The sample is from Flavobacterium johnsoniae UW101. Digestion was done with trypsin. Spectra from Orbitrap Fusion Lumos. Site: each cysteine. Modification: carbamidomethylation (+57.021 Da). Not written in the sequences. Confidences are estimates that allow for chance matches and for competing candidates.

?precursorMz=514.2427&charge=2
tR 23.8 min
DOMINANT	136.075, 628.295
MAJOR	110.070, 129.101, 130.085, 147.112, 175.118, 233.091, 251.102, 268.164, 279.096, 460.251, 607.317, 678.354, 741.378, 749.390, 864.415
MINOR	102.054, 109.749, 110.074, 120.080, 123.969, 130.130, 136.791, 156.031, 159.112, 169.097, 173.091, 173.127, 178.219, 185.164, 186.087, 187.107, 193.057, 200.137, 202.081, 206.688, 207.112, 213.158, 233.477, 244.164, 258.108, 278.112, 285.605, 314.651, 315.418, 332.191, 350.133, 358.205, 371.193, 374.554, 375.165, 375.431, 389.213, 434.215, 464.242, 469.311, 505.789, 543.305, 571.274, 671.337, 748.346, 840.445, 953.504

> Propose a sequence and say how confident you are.
#1 YN(deam)AAFAGNAK, secure

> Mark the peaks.
Imm-Y 136.08, y(1)-H2O 129.10, b(2) 279.10, y(6) 607.32, a(2) 251.10, y(8) 749.39, y(9) 864.42, y(7) 678.35, y(5) 460.25, y(1) 147.11, y(1)-NH3 130.09, b(3) 350.13, y(4) 389.21, Imm-F 120.08, y(2)-H2O 200.14, y(3) 332.19, int N(deam)AA 258.11

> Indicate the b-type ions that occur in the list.
b2 and b3.

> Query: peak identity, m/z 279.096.
The ion b(2) accounts for m/z 279.096: the first 2 residues (YN), charge 1+.

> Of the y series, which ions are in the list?
y1, y3, y4, y5, y6, y7, y8 and y9.